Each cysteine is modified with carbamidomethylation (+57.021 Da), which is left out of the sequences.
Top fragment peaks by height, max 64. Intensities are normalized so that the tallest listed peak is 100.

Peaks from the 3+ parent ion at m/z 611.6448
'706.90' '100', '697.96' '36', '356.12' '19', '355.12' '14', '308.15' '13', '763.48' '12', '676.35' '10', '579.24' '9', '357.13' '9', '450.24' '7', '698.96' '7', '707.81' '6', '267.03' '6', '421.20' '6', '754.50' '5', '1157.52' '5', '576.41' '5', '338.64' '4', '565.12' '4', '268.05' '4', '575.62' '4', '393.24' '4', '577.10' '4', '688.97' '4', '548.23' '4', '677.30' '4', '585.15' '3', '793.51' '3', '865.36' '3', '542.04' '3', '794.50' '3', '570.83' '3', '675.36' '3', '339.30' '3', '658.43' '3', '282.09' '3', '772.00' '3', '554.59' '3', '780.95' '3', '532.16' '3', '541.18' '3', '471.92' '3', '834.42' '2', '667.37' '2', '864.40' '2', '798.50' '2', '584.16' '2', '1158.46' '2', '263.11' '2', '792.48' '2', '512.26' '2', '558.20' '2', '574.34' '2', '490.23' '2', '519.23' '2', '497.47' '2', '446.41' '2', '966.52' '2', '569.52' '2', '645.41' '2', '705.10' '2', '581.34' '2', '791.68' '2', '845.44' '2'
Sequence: SGYIPSGHSLGTPEPAPR(+10.01), fairly high, 90%
Elemental formula: C74[13C]6H123N19[15N]4O26; Monoisotopic mass: 1831.9092 Da; Share of listed intensity explained: 52%; Bond coverage: 6 of 17; Protein's organism: Homo sapiens; Residues the ladder does not order: S1-Y3, P5-L10, G11-T12, P13-E14, P15-A16, P17-R18
Labelled peaks: 282.09 = y2, 308.15 = b3, 421.20 = b4, 450.24 = y4, 579.24 = y5 or b12(2+), 676.35 = y6, 677.30 = y6+i, 697.96 = y14-H2O(2+), 706.90 = y14(2+), 763.48 = y15(2+), 834.42 = y8, 1157.52 = b12, 1158.46 = b12+i

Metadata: Sample organism: Homo sapiens. Enzyme used for proteolysis: trypsin. The measurements used LTQ Orbitrap Velos as the mass spectrometer and CID for fragmentation. Expect fragment mass errors of up to 0.5 m/z.